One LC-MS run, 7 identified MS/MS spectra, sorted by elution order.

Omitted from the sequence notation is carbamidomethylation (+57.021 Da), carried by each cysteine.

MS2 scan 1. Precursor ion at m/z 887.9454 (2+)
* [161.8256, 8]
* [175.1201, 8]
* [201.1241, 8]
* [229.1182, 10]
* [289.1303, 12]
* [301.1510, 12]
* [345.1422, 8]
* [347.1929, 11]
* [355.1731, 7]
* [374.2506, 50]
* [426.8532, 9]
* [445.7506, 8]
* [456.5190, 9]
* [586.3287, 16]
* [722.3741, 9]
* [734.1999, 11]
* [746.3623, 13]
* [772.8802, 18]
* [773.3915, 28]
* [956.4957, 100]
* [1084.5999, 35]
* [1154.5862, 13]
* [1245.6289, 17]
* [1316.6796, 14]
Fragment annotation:
y(1): 175.1201
y(3): 374.2506
y(5): 586.3287
y(6): 746.3623
y(8): 956.4957
y(9): 1084.5999
y(12)^2+: 722.3741
y(13)^2+: 772.8802
b(2): 229.1182
a(2): 201.1241
internal CK: 289.1303
internal TQA: 301.1510
internal DTQ: 345.1422
Suggested sequence: IDTQACKPLCPDKAR selected as M+2
Conf.: 0.99
Also possible: n/a
PTMs: only the fixed ones | Bond coverage: 8 of 14

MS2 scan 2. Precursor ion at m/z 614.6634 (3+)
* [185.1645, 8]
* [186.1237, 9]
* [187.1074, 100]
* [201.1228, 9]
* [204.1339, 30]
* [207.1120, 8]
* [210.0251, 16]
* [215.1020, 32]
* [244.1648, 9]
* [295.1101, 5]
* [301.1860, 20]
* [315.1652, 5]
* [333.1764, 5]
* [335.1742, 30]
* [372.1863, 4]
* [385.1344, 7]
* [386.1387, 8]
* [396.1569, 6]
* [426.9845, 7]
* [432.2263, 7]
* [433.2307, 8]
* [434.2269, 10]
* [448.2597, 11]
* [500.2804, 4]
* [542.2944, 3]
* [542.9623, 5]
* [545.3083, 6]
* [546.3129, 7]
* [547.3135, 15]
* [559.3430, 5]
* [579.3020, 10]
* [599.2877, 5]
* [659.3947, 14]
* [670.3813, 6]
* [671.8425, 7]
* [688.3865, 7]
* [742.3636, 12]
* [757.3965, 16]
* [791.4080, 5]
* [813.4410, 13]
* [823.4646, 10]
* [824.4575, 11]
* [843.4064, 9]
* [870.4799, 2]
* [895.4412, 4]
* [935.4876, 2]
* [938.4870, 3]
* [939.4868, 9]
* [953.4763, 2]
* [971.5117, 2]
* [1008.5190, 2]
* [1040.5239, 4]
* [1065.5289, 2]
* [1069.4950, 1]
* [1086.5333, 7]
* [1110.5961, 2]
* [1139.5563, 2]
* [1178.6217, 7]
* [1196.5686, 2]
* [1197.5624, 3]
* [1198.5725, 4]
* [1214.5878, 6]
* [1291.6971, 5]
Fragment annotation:
y(2): 204.1339
y(3): 335.1742
y(4): 448.2597
y(5): 579.3020
y(6): 742.3636
y(7): 843.4064
y(8): 971.5117
y(9): 1086.5333
y(10): 1214.5878
y(11)^2+: 671.8425
y(14)^2+: 813.4410
b(2): 215.1020
y(2)-18: 186.1237
y(9)-17: 1069.4950
y(10)-18: 1196.5686
y(10)-17: 1197.5624
y(10)-17^2+: 599.2877
a(2): 187.1074
internal YM: 295.1101
internal KQD: 372.1863
internal TYM: 396.1569
internal KQDK: 500.2804
y(10)-17 isotope: 1198.5725
Suggested sequence: DVLGLKQDKTYMIMGK selected as M+2
Conf.: 0.99
Also possible: n/a
PTMs: none | Bond coverage: 11 of 15

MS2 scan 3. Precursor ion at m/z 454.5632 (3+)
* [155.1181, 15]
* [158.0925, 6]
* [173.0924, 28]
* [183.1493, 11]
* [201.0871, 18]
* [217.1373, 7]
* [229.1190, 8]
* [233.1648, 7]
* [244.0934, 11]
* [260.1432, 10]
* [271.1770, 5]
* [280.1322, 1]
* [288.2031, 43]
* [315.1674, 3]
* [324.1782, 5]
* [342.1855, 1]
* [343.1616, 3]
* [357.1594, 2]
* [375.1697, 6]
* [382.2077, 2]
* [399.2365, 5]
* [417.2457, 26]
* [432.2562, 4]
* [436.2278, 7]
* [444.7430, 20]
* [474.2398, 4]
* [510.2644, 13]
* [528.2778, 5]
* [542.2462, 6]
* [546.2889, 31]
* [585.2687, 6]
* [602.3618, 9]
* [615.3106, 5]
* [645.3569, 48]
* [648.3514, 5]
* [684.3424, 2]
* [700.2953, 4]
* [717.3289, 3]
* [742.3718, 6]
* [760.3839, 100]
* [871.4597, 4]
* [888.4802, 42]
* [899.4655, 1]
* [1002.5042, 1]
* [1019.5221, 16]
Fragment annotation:
y(2): 288.2031
y(3): 417.2457
y(4): 546.2889
y(5): 645.3569
y(6): 760.3839
y(7): 888.4802
y(7)^2+: 444.7430
y(8): 1019.5221
y(8)^2+: 510.2644
b(2): 244.0934
b(3): 343.1616
b(6): 717.3289
y(1)-17: 158.0925
y(2)-17: 271.1770
y(3)-18: 399.2365
y(4)-18: 528.2778
y(6)-18: 742.3718
y(7)-17: 871.4597
y(7)-17^2+: 436.2278
y(10)-18^2+: 615.3106
b(5)-17: 585.2687
b(6)-17: 700.2953
a(3): 315.1674
internal EV: 229.1190
internal MK: 260.1432
internal MKD: 375.1697
internal VMKD: 474.2398
Suggested sequence: (carb)-AEVMKDVEELR
Conf.: 0.85
Also possible: n/a
PTMs: carbamylation on the N-terminus | Precursor mass error: +1.5 ppm | Bond coverage: 8 of 10

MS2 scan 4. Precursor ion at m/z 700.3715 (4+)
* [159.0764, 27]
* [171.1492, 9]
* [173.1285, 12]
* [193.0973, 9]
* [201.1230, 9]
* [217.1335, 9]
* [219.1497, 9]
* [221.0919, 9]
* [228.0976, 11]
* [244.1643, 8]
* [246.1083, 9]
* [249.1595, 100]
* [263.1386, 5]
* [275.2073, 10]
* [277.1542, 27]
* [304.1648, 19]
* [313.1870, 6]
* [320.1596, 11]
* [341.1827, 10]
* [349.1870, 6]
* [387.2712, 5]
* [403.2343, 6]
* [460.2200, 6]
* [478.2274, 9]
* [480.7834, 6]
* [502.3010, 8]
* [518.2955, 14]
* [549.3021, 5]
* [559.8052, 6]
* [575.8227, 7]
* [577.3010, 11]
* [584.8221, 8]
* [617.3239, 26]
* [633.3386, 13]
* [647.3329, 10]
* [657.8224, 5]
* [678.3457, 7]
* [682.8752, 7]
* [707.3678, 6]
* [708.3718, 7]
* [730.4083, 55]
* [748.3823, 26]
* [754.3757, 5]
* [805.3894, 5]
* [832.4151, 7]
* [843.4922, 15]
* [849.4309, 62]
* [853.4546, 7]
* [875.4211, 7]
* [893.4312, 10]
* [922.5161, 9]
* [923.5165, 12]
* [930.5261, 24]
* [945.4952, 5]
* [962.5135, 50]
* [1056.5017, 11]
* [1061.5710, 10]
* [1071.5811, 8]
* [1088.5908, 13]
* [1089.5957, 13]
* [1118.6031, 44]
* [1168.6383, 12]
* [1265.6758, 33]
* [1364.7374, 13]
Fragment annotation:
y(2): 275.2073
y(4): 518.2955
y(5): 647.3329
y(6): 748.3823
y(7): 849.4309
y(8): 962.5135
y(10): 1118.6031
y(10)^2+: 559.8052
y(11): 1265.6758
y(11)^2+: 633.3386
y(12): 1364.7374
y(12)^2+: 682.8752
b(2): 277.1542
b(6): 754.3757
y(8)-17: 945.4952
b(5)-18^2+: 304.1648
b(12)-18^2+: 657.8224
a(2): 249.1595
internal TG: 159.0764
internal VT-28: 173.1285
internal YG-28: 193.0973
internal VT: 201.1230
internal YG: 221.0919
internal YV: 263.1386
internal GYV: 320.1596
internal YGK: 349.1870
internal VVFG: 403.2343
internal YGKE: 478.2274
Suggested sequence: YLYGKEVTGTGYVVFGVITTENEKK selected as M+3
Conf.: 0.99
Also possible: n/a
PTMs: none | Bond coverage: 11 of 24

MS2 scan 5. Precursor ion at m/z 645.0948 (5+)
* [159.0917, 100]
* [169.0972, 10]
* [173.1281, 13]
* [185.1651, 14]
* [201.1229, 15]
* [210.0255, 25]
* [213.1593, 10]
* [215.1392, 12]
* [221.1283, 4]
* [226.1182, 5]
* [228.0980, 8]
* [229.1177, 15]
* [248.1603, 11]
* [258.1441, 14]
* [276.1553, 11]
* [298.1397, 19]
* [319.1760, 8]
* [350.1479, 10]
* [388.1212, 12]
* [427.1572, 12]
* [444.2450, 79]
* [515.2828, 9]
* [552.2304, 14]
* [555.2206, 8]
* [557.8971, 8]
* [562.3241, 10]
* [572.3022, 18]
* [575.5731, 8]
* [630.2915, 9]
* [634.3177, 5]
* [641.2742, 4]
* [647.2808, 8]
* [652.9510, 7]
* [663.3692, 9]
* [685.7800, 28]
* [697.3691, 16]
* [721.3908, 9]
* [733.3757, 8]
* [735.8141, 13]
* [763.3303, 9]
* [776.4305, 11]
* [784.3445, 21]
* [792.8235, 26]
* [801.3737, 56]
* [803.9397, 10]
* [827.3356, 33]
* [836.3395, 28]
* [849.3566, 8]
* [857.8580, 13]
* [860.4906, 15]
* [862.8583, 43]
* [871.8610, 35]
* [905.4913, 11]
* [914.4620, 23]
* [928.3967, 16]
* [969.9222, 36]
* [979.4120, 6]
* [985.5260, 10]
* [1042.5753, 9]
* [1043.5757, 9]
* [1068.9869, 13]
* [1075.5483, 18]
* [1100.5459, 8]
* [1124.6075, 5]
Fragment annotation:
y(2): 276.1553
y(4): 444.2450
y(5): 515.2828
y(5)^2+: 258.1441
y(6): 572.3022
y(8): 801.3737
y(9): 914.4620
y(10): 1100.5459
b(4): 427.1572
b(10)^2+: 555.2206
b(12)^2+: 685.7800
b(14)^2+: 792.8235
b(15)^2+: 836.3395
b(15)^3+: 557.8971
b(16)^2+: 871.8610
b(17)^2+: 928.3967
b(18)^3+: 652.9510
y(8)-17: 784.3445
b(15)-18^2+: 827.3356
b(16)-18^2+: 862.8583
b(18)-18^2+: 969.9222
internal AP: 169.0972
internal LD-28: 201.1229
internal IT: 215.1392
internal GAP: 226.1182
internal LD: 229.1177
internal PAE: 298.1397
internal YW: 350.1479
immonium W: 159.0917
Suggested sequence: SSHDSGTHYHFNVDSAITYWLDNGAPAEK selected as M+2
Conf.: 0.99
Also possible: n/a
PTMs: none | Bond coverage: 15 of 28

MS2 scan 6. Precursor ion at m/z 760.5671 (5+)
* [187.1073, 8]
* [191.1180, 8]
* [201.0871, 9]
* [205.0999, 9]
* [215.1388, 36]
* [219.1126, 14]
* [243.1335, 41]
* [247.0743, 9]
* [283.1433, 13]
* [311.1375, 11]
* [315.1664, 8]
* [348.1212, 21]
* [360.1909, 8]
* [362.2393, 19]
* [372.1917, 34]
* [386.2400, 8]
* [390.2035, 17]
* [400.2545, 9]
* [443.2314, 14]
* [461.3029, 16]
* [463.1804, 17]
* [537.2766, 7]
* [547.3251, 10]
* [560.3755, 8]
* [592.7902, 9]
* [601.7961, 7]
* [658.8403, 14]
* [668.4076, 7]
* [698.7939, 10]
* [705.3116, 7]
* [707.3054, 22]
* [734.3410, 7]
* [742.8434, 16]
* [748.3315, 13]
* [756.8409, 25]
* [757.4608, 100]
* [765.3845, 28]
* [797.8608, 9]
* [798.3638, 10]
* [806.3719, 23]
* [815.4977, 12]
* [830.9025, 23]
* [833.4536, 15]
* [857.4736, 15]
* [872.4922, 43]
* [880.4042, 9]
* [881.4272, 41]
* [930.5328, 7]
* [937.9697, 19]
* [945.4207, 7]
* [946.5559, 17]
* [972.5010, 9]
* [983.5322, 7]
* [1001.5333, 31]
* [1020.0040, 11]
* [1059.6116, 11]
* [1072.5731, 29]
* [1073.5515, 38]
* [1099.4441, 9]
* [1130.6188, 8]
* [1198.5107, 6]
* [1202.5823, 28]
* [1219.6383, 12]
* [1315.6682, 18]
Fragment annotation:
y(3): 362.2393
y(4): 461.3029
y(5): 560.3755
y(7): 857.4736
y(8): 972.5010
y(9)^2+: 537.2766
y(10): 1202.5823
y(10)^2+: 601.7961
y(11): 1315.6682
y(13)^2+: 765.3845
y(14)^2+: 830.9025
y(15)^2+: 881.4272
y(16)^2+: 937.9697
b(3): 315.1664
b(13)^2+: 707.3054
b(14)^2+: 756.8409
b(15)^2+: 806.3719
y(10)-18^2+: 592.7902
b(13)-17^2+: 698.7939
b(14)-17^2+: 748.3315
b(15)-17^2+: 797.8608
internal TMD: 348.1212
b(15)-17^2+ isotope: 798.3638
Suggested sequence: LSNVNQM(ox)EHGETGVVFYLTMDVLETDCHVVSKK selected as M+3
Conf.: 0.95
Also possible: LSNVNQMEH(ox)GETGVVFYLTMDVLETDCHVVSKK selected as M+3, probability 0.05
Too few site-determining ions to place the modification firmly.
PTMs: oxidation on M7 | Bond coverage: 16 of 32

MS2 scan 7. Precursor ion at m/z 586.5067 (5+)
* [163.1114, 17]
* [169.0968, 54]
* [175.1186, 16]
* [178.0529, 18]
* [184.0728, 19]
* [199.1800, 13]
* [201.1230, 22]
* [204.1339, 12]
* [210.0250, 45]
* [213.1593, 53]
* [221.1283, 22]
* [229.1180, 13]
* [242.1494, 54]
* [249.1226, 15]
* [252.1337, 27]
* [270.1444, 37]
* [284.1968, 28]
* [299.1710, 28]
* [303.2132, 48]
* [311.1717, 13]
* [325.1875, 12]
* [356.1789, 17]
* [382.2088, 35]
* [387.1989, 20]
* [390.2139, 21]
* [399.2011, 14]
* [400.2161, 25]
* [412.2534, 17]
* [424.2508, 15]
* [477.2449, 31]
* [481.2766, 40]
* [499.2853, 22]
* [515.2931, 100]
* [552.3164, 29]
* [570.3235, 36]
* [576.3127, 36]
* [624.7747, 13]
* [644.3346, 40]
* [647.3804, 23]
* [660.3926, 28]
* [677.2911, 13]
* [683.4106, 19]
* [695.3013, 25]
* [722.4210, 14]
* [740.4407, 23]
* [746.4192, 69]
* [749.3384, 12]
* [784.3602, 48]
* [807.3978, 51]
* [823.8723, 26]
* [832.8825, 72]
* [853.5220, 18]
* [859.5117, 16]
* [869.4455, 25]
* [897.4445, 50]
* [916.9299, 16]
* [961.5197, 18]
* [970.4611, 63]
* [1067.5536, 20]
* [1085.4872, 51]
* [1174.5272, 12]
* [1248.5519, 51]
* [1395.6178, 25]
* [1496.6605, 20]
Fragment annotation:
y(2): 303.2132
y(4): 515.2931
y(5): 644.3346
y(6): 807.3978
y(7): 970.4611
y(8): 1085.4872
y(9): 1248.5519
y(9)^2+: 624.7747
y(10): 1395.6178
y(11): 1496.6605
y(12)^2+: 784.3602
y(13)^2+: 832.8825
y(15)^2+: 916.9299
b(3): 299.1710
b(4): 400.2161
b(5): 499.2853
b(6): 570.3235
b(7): 683.4106
y(13)-18^2+: 823.8723
b(4)-18: 382.2088
b(5)-18: 481.2766
b(6)-18: 552.3164
b(8)-18: 722.4210
internal PA: 169.0968
internal TV: 201.1230
internal TF-28: 221.1283
internal LQ: 242.1494
internal TF: 249.1226
internal PAT-18: 252.1337
internal PAT: 270.1444
internal VAI: 284.1968
internal GLLQ: 412.2534
internal PATFYD: 695.3013
Suggested sequence: AVQTVAIGLLQPAPATFYDYYEPDRK selected as M+2
Conf.: 0.98
Also possible: n/a
PTMs: none | Bond coverage: 17 of 25

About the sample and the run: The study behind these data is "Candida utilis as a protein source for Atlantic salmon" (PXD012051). Sample from Salmo salar. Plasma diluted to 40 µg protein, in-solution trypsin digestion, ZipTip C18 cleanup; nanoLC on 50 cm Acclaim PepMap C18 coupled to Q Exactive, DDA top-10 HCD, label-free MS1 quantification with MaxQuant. Sample details: material: blood plasma. Cleavage enzyme: trypsin. Source instrument: Q Exactive.